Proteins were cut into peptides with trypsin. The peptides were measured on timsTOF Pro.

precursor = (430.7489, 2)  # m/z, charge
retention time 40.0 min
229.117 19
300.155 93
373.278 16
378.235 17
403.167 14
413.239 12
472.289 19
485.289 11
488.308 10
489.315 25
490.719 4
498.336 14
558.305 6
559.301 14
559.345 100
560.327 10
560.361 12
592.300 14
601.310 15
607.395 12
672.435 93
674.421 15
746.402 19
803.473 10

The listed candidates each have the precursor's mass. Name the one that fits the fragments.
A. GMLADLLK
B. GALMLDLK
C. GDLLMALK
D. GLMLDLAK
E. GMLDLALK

Candidate A: GMLADLLK.

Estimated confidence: 99%
Labelled peaks: y5 559.35, y6 672.44, internal LAD 300.16, internal DL 229.12, y3 373.28, b6 601.31, internal LADL 413.24, y7 803.47, y4 488.31